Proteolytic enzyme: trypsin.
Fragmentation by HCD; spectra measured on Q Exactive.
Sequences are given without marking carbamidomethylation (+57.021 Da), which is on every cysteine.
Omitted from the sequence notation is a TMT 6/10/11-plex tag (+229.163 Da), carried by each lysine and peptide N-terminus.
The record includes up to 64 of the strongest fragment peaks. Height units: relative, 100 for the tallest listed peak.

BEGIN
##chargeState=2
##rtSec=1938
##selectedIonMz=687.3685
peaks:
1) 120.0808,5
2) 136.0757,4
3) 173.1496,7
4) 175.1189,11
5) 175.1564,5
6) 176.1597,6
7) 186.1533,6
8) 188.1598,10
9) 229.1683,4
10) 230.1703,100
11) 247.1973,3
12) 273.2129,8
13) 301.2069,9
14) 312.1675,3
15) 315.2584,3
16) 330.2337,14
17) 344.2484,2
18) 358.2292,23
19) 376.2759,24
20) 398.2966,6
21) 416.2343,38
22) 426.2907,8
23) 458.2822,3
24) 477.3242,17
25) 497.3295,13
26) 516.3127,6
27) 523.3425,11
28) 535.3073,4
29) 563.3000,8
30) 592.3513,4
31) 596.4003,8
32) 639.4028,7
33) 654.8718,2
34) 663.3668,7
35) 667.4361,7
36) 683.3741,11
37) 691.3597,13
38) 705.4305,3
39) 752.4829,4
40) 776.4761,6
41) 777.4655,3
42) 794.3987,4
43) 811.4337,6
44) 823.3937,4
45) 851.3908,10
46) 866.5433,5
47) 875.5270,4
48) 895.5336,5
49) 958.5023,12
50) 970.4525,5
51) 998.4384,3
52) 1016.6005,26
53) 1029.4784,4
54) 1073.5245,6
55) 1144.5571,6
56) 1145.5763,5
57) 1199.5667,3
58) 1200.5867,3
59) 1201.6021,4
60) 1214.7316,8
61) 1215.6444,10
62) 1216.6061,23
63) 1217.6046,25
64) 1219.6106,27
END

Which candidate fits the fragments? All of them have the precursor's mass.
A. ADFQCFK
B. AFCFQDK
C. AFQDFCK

ADFQCFK, option A.

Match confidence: firm
Ion assignments:
* 230.17 = tag ion
* 416.23 = b2
* 376.28 = y1
* 691.36 = b4
* 958.50 = y5
* 683.37 = y3
* 523.34 = y2
* 851.39 = b5
* 301.21 = b1
* 563.30 = b3
* 273.21 = a1
* 663.37 = a4
* 811.43 = y4
* 1073.52 = y6
* 120.08 = imm(F)
* 535.31 = a3
* 823.39 = a5
* 794.40 = y4-NH3